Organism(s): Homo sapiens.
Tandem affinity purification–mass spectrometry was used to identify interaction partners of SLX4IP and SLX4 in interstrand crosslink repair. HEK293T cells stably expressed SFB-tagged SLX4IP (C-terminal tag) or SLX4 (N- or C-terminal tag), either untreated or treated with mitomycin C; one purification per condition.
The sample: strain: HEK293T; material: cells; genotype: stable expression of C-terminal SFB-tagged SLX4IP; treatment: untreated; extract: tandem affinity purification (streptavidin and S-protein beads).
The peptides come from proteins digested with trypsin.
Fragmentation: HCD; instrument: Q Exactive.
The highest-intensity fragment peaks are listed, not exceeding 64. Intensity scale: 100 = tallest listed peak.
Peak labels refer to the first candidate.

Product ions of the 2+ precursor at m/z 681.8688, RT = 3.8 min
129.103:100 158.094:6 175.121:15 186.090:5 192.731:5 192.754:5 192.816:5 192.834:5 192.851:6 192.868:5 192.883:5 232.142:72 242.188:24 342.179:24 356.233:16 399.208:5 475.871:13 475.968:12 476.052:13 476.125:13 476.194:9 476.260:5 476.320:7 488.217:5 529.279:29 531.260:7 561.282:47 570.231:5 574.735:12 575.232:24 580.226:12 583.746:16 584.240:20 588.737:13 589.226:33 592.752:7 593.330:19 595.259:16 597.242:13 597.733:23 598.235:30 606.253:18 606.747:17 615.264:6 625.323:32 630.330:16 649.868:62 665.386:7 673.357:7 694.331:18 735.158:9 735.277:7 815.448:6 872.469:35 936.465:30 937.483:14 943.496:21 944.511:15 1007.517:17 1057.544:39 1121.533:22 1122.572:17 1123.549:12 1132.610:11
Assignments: 232.142: y2, 649.868: parent-CH4SO++, 561.282: y11++, 1057.544: y11-CH4SO, 872.469: y9-CH4SO, 625.323: y12++, 936.465: y9, 529.279: y11-CH4SO++, 242.188: b2, 1121.533: y11, 593.330: y12-CH4SO++, 694.331: y6, 1007.517: y10, 595.259: y5, 356.233: b3, 630.330: y6-CH4SO, 175.121: y1, 476.194: y4-H2O, 531.260: y5-CH4SO, 673.357: parent-NH3++, 815.448: y8-CH4SO, 158.094: y1-NH3, 186.090: int AGG, 476.260: int KVTM(+15.99)
Plausible peptides: {"IKNAGGKVTM(+15.99)DGR": "99%"}
Mods: oxidation on M10
Theoretical neutral mass: 1361.7085 Da
Matched intensity: 48%
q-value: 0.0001
From protein: Protein phosphatase 1G (PPM1G, O15355)
Protein's organism: Homo sapiens
Measured neutral mass: 1361.723 Da
Residues whose order the peaks leave open: G5-K7, T9-D11